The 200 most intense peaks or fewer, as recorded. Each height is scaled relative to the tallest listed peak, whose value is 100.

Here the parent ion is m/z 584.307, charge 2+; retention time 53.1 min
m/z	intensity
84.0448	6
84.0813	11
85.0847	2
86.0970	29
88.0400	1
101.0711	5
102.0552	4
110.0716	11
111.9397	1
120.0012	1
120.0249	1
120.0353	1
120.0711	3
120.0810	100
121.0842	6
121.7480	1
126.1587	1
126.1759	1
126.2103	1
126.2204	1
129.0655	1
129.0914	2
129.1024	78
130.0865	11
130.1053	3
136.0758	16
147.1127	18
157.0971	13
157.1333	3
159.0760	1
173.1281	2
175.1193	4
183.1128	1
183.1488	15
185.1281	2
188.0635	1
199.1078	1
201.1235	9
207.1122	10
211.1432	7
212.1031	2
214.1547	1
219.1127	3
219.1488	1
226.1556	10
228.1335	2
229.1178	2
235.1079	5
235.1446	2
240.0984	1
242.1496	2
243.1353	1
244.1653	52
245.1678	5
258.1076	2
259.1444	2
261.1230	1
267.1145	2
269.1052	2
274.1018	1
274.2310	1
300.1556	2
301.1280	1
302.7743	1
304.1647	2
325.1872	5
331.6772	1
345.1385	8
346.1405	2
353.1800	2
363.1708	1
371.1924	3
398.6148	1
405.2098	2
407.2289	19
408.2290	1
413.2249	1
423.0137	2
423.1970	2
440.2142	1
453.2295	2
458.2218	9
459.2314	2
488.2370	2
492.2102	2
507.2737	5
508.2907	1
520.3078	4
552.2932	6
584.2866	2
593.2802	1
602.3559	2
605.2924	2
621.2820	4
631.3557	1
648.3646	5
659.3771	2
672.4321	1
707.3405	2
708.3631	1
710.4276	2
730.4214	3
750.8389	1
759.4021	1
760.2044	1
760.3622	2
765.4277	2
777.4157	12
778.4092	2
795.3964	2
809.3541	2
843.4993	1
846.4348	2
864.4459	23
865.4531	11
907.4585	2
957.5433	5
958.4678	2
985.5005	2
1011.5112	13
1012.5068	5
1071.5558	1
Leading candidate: GVFSEQLYPK, confident, 99%
Formula: C55H82N12O16 | Matched intensity: 74% | Protein match: Glutathione S transferase T1 (GstT1, Q7K0B6) | Location: 80-89 | Observed mass: 1166.599 Da
Annotated peaks: 147.1127 is y1; 244.1653 is y2; 407.2289 is y3; 520.3078 is y4; 648.3646 is y5; 777.4157 is y6; 864.4459 is y7; 1011.5112 is y8; 157.0971 is b2; 304.1647 is b3; 130.0865 is y1-NH3; 226.1556 is y2-H2O; 759.4021 is y6-H2O; 846.4348 is y7-H2O; 129.1024 is a2; 207.1122 is int(FS-CO); 214.1547 is int(QL-CO); 235.1079 is int(FS); 240.0984 is int(EQ-H2O); 242.1496 is int(QL); 258.1076 is int(EQ); 261.1230 is int(YP); 345.1385 is int(SEQ); 353.1800 is int(EQL-H2O); 371.1924 is int(EQL); 405.2098 is int(QLY); 458.2218 is int(SEQL); 492.2102 is int(FSEQ); 84.0448 is immonium E-H2O; 84.0813 is immonium K-NH3; 86.0970 is immonium L/I; 101.0711 is immonium Q; 102.0552 is immonium E; 120.0810 is immonium F; 136.0758 is immonium Y; 85.0847 is immonium K-NH3 13C; 121.0842 is immonium F 13C; 130.1053 is a2 13C; 245.1678 is y2 13C; 346.1405 is int(SEQ) 13C; 408.2290 is y3 13C; 865.4531 is y7 13C; 1012.5068 is y8 13C

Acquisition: The sample is from Drosophila melanogaster. The peptides come from proteins digested with trypsin. The measurements used Q Exactive HF as the mass spectrometer and HCD for fragmentation.